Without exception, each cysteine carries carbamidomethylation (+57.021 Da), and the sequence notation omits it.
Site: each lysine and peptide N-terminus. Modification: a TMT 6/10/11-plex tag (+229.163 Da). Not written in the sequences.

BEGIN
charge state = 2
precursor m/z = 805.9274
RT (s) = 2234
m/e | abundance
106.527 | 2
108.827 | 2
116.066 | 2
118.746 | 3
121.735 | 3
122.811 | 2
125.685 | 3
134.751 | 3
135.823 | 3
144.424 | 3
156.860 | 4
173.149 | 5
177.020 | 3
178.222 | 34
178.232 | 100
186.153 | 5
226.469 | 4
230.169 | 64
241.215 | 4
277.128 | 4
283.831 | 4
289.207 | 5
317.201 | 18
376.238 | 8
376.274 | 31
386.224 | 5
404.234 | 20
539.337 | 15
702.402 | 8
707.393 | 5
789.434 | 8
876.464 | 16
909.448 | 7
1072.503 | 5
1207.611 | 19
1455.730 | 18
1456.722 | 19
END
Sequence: SSPSFSSYYK
Certainty: 99%
Other contenders: -
Modified residues: only the fixed ones | Formula: C69[13C]8H113N13[15N]2O22 | Mass error: +0.5 ppm | Share of listed intensity explained: 49% | Backbone bonds with an ion: 7 of 9 | Protein's organism: Rattus norvegicus | Termini: one end was not made by the enzyme | Order taken from the database: P3-F5
Peak annotations: 230.169 -> intact tag; 289.207 -> a1; 317.201 -> b1; 376.238 -> a2; 376.274 -> y1; 386.224 -> b2-H2O; 404.234 -> b2; 539.337 -> y2; 702.402 -> y3; 789.434 -> y4; 876.464 -> y5; 909.448 -> b7; 1072.503 -> b8; 1207.611 -> y8

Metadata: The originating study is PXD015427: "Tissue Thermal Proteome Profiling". This sample is of Rattus norvegicus origin. Heated tissue or blood lysates processed with modified SP3, trypsin digestion, TMT10 labelling; shotgun LC-MS/MS on Q Exactive and Orbitrap Fusion Lumos. Peptides were generated by digestion with trypsin. For these spectra the fragmentation method was HCD.